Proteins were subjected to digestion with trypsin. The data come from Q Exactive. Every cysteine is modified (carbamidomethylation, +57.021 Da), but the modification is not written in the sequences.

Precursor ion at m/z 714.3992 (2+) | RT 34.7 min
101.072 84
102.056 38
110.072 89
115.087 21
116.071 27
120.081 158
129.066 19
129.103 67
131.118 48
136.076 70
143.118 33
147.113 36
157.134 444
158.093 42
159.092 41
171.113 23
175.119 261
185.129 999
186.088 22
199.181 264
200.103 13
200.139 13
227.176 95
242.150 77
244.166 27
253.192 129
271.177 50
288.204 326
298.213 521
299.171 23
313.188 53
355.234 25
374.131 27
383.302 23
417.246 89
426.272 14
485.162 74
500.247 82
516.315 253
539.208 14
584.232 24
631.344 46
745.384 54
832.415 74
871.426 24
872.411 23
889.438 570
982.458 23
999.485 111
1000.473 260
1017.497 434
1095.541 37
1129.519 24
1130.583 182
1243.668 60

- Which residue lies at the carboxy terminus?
  That is arginine (R).

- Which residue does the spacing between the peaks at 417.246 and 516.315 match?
  Subtraction gives 99.069, which matches the residue mass of valine (V) (99.068).

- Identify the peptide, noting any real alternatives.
  * ALLIQGSNDVEIR: 0.99

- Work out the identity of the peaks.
  imm. Q: 101.072
imm. E: 102.056
a2: 157.134
y1-NH3: 158.093
y1: 175.119
b2: 185.129
internal-QG: 186.088
internal-LL-CO: 199.181
internal-LL: 227.176
internal-IQ: 242.150
y2-NH3: 271.177
y2: 288.204
b3: 298.213
internal-IQG: 299.171
internal-LIQ: 355.234
internal-GSND: 374.131
y3: 417.246
y9-H2O++: 500.247
y4: 516.315
y5: 631.344
y6: 745.384
y7: 832.415
y8-H2O: 871.426
y8-NH3: 872.411
y8: 889.438
y9-H2O: 999.485
y9-NH3: 1000.473
y9: 1017.497
y10: 1130.583
y11: 1243.668

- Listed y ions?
  y1, y2, y3, y4, y5, y6, y7, y8, y9, y10 and y11.